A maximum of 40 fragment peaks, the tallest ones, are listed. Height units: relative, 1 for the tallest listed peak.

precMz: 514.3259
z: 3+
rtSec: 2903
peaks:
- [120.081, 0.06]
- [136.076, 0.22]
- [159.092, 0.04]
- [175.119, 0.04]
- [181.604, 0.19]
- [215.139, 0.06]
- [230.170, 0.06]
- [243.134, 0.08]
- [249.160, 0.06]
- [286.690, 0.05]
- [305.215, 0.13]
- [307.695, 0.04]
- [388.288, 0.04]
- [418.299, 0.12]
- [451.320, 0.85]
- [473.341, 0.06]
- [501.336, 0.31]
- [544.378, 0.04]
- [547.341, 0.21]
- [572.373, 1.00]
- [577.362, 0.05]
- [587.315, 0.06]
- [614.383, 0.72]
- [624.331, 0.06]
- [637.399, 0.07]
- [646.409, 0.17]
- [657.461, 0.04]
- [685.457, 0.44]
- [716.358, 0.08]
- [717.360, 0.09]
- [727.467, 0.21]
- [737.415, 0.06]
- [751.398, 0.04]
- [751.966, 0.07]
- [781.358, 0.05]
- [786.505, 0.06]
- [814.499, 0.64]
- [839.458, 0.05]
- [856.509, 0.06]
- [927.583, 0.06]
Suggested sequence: (tmtpro)-PVALELYK(tmtpro), almost certain
Precursor error: +2.4 ppm
Share of listed intensity explained: 74%
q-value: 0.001
Organism: Mus musculus
Neutral mass: 1539.956 Da
Order not shown by the fragments: P1-V2
Matched peaks:
mz,ion
572.373,b3
451.320,y1
614.383,y2
814.499,b5
685.457,b4
501.336,b2
136.076,Imm-Y
727.467,y3
305.215,cleaved tag
243.134,internal-LE
786.505,a5
856.509,y4
927.583,b6
473.341,a2
215.139,internal-LE-CO
307.695,y2++
657.461,a4
544.378,a3

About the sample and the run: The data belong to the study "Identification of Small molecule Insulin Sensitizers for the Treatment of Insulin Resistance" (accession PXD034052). Sample organism: Mus musculus. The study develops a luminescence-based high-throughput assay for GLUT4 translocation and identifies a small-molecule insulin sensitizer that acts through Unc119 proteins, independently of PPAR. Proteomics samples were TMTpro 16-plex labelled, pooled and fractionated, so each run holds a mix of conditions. Experimental condition: multiplex: pooled TMTpro-16plex channels of mixed experimental conditions. Proteins were digested with trypsin. Note that the data were acquired on Orbitrap Eclipse with HCD fragmentation.